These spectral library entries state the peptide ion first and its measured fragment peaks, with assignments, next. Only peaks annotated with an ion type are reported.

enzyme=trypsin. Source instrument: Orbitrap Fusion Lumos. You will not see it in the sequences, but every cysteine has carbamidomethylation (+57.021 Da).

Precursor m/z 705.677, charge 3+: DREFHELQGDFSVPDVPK
1560.703 Th / 9 [b(13)]
1542.689 Th / 13 [b(13)-H2O]
1532.701 Th / 8 [a(13)]
1461.639 Th / 21 [b(12)]
1443.620 Th / 56 [b(12)-H2O]
1374.599 Th / 13 [b(11)]
1346.612 Th / 9 [a(11)]
1227.536 Th / 49 [b(10)]
1210.519 Th / 11 [b(10)-NH3]
1188.586 Th / 2 [y(11)]
1171.559 Th / 2 [y(11)-NH3]
1170.579 Th / 2 [y(11)-H2O]
1112.512 Th / 12 [b(9)]
1060.532 Th / 16 [y(10)]
1055.487 Th / 30 [b(8)]
1027.493 Th / 6 [a(8)]
1003.510 Th / 1 [y(9)]
927.429 Th / 42 [b(7)]
899.430 Th / 5 [a(7)]
888.480 Th / 7 [y(8)]
886.900 Th / 2 [b(15)++]
878.384 Th / 1 [b(15)-NH3++]
814.346 Th / 100 [b(6)]
786.351 Th / 18 [a(6)]
741.417 Th / 7 [y(7)]
685.304 Th / 60 [b(5)]
679.297 Th / 3 [b(11)-NH3++]
657.308 Th / 31 [a(5)]
654.378 Th / 3 [y(6)]
555.313 Th / 43 [y(5)]
548.246 Th / 14 [b(4)]
520.250 Th / 2 [a(4)]
519.738 Th / 1 [b(8)-NH3++]
401.175 Th / 4 [b(3)]
343.231 Th / 11 [y(3)]
312.155 Th / 14 [internal VPD]
301.113 Th / 3 [internal QGD]
284.160 Th / 5 [internal SVP]
244.165 Th / 59 [y(2)]
242.149 Th / 3 [internal LQ]
235.108 Th / 2 [internal FS]
226.154 Th / 8 [y(2)-H2O]
213.087 Th / 22 [internal PD]
197.128 Th / 3 [internal VP]
187.107 Th / 2 [internal SV]
185.092 Th / 2 [internal PD-CO]
159.113 Th / 4 [internal SV-CO]
147.113 Th / 12 [y(1)]
130.086 Th / 4 [y(1)-NH3]
129.102 Th / 11 [y(1)-H2O]
120.081 Th / 10 [imm F]
110.071 Th / 6 [imm H]
102.055 Th / 5 [imm E]
101.071 Th / 4 [imm Q]
Estimated confidence: 99%

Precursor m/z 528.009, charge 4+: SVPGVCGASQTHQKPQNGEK
1922.910 Th / 100 [y(18)]
1904.890 Th / 13 [y(18)-H2O]
1825.858 Th / 10 [y(17)]
1808.831 Th / 2 [y(17)-NH3]
1768.841 Th / 3 [y(16)]
1669.768 Th / 39 [y(15)]
1652.749 Th / 14 [y(15)-NH3]
1509.737 Th / 17 [y(14)]
1492.722 Th / 4 [y(14)-NH3]
1452.712 Th / 4 [y(13)]
1381.678 Th / 11 [y(12)]
1277.626 Th / 2 [y(11)-NH3]
1166.587 Th / 5 [y(10)]
1065.543 Th / 10 [y(9)]
928.480 Th / 3 [y(8)]
800.421 Th / 3 [y(7)]
672.328 Th / 11 [y(6)]
542.238 Th / 2 [internal PGVCGA]
456.235 Th / 2 [y(8)-NH3++]
447.218 Th / 1 [y(4)]
414.180 Th / 1 [internal PGVC]
333.177 Th / 1 [y(3)]
289.096 Th / 1 [internal CGA]
254.149 Th / 4 [internal VPG]
226.155 Th / 1 [internal KP]
187.107 Th / 5 [b(2)]
159.113 Th / 23 [a(2)]
155.081 Th / 9 [internal PG]
147.113 Th / 2 [y(1)]
133.043 Th / 2 [imm C(cam)]
130.086 Th / 2 [y(1)-NH3]
129.102 Th / 6 [y(1)-H2O]
127.086 Th / 1 [internal PG-CO]
110.071 Th / 1 [imm H]
Estimated confidence: 99%

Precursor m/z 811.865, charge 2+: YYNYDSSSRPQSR
1622.715 Th / 100 [precursor]
1296.591 Th / 3 [y(11)]
1279.557 Th / 4 [y(11)-NH3]
1136.461 Th / 3 [b(9)]
1002.461 Th / 5 [y(9)-NH3]
904.456 Th / 21 [y(8)]
887.430 Th / 5 [y(8)-NH3]
803.353 Th / 4 [precursor-NH3++]
802.859 Th / 3 [precursor-H2O++]
800.399 Th / 2 [y(7)-NH3]
713.370 Th / 1 [y(6)-NH3]
487.261 Th / 7 [y(4)]
470.233 Th / 1 [y(4)-NH3]
441.174 Th / 4 [b(3)]
327.134 Th / 3 [b(2)]
299.138 Th / 8 [a(2)]
278.113 Th / 2 [internal YN]
250.117 Th / 2 [internal YN-CO]
175.118 Th / 3 [y(1)]
136.075 Th / 10 [imm Y]
Estimated confidence: 99%